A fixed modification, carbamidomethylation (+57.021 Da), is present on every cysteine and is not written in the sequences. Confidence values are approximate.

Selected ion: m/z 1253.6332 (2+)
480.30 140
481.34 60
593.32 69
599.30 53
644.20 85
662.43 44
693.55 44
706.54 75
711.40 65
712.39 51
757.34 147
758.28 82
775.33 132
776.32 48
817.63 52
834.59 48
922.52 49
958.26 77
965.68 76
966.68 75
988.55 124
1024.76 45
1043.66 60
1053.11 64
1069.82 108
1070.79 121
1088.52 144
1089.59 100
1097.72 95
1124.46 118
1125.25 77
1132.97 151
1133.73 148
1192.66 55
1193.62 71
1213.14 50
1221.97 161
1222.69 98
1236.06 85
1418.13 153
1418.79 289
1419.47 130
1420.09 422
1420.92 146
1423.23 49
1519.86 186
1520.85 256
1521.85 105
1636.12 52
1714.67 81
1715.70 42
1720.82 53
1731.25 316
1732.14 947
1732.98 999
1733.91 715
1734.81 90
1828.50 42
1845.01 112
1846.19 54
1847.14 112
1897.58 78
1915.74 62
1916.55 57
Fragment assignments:
y4 480.30
y5 +I 593.32
y6 +I 706.54
y7 +Q 834.59
y8 +M 965.68
y10 +NL 1192.66
y12 +PE 1418.79
y13 +T 1519.86
y15 +PD 1732.14
y16 +L 1845.01
y21(2+) 1132.97
b7 662.43
b8 +L 775.33
b11 +PDT 1088.52
y7-NH3 817.63
b7-H2O 644.20
b8-H2O 757.34
y4 13C 481.34
b8-H2O 13C 758.28
b8 13C 776.32
b11 13C 1089.59
y15 13C 1732.98
y16 13C 1846.19
Rank 1: LEAGGSM[Oxidation]LPDTPENLMQIIGIYK 0.99
PTMs: oxidation on M7 | Elemental formula: C110H180N26O36S2 | Monoisotopic mass: 2505.2495 Da | Precursor mass error: +0.9 ppm | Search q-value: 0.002 | Protein match: CO2 hydration protein (L3556_11740, A0ABT6F194)

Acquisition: Organisms in this study: Synechococcus sp. and Picosynechococcus sp. PCC 7002. APEX2 proximity labelling was used to map the thylakoid lumen proteome of the cyanobacterium Synechococcus sp. PCC 7002. Biotinylated proteins from cells expressing lumen-targeted PsbU-APEX2 were compared with those from cells expressing cytoplasmic GFP-APEX2 (two independent samples each) by label-free proteomics. Sample conditions: strain: PCC 7002; material: cells; medium: A+ medium, 37 °C, continuous light; treatment: biotin-phenol 2.5 mM 30 min then H2O2 10 mM 1 min (APEX2 labelling); extract: streptavidin enrichment of biotinylated proteins, on-bead trypsin digest. The protease used was trypsin. MS/MS acquired on Q Exactive HF-X. Fragment m/z values are accurate only to about 0.5.